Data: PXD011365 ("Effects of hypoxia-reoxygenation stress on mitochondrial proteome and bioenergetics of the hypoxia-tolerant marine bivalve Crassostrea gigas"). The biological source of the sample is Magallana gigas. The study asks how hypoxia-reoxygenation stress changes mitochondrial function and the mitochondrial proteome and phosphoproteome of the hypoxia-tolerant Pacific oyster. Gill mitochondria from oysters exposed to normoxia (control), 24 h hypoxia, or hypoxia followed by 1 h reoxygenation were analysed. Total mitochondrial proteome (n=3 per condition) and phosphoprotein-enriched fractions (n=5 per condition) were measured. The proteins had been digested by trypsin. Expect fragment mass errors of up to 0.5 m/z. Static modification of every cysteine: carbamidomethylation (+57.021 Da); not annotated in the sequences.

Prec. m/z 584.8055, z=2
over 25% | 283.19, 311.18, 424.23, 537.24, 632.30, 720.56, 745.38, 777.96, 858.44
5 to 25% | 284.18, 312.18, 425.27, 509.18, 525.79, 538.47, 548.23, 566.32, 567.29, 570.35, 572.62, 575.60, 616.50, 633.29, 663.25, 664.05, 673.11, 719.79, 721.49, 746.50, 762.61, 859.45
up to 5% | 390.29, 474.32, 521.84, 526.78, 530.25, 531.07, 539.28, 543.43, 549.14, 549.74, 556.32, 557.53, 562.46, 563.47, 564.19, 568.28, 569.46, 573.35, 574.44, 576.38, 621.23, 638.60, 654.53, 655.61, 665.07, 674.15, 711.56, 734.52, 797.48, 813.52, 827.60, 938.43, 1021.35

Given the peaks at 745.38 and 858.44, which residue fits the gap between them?
The spacing of 113.06 matches leucine or isoleucine (L/I), whose residue mass is 113.08.

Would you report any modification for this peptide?
No, nothing to report.

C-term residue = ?
Lysine [K].

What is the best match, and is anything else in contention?
FYLLPDWSK
Estimated confidence: 98%

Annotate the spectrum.
283.19: a2
311.18: b2
424.23: b3
425.27: b3 M+1
537.24: b4
575.60: p-H2O 2+
632.30: y5
633.29: y5 M+1
745.38: y6
746.50: y6 M+1
858.44: y7
859.45: y7 M+1

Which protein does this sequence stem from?
Transporter (CGI_10028337, K1R108), residues 263 to 271 (shared; other genes: 1).

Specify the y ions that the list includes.
y5, y6 and y7.

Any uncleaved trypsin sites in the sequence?
No site was missed.

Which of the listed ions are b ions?
b2, b3 and b4.